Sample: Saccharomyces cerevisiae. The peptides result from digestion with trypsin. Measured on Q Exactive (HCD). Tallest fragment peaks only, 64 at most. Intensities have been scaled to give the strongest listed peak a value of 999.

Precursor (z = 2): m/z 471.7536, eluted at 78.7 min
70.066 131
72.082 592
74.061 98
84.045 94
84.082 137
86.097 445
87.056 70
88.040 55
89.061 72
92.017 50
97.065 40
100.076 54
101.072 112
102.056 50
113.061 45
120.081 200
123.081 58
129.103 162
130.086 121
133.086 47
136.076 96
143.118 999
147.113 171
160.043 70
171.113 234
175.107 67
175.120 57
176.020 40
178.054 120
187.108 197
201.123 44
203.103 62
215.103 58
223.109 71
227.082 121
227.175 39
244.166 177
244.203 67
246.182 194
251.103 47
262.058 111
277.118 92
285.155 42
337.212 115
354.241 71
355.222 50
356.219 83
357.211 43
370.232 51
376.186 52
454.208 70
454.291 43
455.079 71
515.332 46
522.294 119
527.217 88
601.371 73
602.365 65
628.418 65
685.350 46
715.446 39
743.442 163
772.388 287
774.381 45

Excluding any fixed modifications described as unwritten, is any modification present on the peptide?
Negative.

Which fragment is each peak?
143.118 a2
72.082 immonium V
772.388 y6
171.113 b2
120.081 immonium F
187.108 int(VS)
246.182 y2
147.113 y1
129.103 y1-H2O
84.082 immonium K-NH3
130.086 y1-NH3
522.294 y4
136.076 immonium Y
84.045 immonium E-H2O
277.118 int(FE)
527.217 int(SYFE)
223.109 int(SY-CO)
376.186 int(FEV)
102.056 immonium E
251.103 int(SY)
357.211 y3-H2O

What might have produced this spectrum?
AVSYFEVK, 99%

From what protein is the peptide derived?
L-2-aminoadipate reductase (LYS2, P07702), residues 568 to 575.

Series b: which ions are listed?
b2.